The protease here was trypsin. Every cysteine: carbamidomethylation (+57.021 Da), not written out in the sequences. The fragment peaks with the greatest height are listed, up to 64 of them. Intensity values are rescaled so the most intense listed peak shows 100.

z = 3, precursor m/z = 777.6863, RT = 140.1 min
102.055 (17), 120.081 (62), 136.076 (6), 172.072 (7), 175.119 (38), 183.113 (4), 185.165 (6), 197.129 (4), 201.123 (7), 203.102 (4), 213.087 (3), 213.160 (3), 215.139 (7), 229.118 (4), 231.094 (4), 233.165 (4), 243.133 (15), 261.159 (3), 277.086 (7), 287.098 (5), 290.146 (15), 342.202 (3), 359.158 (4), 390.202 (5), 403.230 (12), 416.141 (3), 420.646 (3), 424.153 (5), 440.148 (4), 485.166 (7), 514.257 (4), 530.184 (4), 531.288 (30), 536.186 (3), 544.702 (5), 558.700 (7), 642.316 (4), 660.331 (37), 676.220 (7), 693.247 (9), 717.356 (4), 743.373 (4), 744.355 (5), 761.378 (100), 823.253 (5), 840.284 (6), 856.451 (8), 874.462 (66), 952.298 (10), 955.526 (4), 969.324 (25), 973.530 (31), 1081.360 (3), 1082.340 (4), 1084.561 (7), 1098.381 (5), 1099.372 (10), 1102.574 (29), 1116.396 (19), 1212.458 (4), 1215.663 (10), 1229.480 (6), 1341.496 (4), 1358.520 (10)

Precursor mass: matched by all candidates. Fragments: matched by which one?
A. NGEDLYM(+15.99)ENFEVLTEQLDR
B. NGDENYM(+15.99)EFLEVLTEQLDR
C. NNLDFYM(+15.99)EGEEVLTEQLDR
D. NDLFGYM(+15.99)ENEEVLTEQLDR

Choice B (NGDENYM(+15.99)EFLEVLTEQLDR). The matched b and y ions number 13 for A, 20 for B, 11 for C and 11 for D.

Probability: 0.99
Fragment matches: y6 at 761.378 | y7 at 874.462 | imm F at 120.081 | y1 at 175.119 | y5 at 660.331 | y8 at 973.530 | y4 at 531.288 | y9 at 1102.574 | b8 at 969.324 | b9 at 1116.396 | imm E at 102.055 | internal LE at 243.133 | y2 at 290.146 | y3 at 403.230 | b11 at 1358.520 | b9-17 at 1099.372 | b8-17 at 952.298 | y10 at 1215.663 | b6 at 693.247 | y7-18 at 856.451 | b2 at 172.072 | internal LT at 215.139 | b6-17 at 676.220 | internal EV-28 at 201.123 | y9-18 at 1084.561 | internal M(+15.99)E at 277.086 | b10 at 1229.480 | imm Y at 136.076 | b7 at 840.284 | internal VL-28 at 185.165 | internal M(+15.99)EF at 424.153 | b7-17 at 823.253 | b3 at 287.098 | b9-18 at 1098.381 | y6-17 at 744.355 | internal EFL at 390.202 | y5-18 at 642.316 | b5 at 530.184 | b11-17 at 1341.496 | internal EV at 229.118 | y8-18 at 955.526 | y4-17 at 514.257 | y6-18 at 743.373 | b10-17 at 1212.458 | internal YM(+15.99)E at 440.148 | internal TEQ at 359.158 | internal LT-18 at 197.129 | internal FL-28 at 233.165 | b4 at 416.141 | internal FL at 261.159 | internal LEV at 342.202 | internal VL at 213.160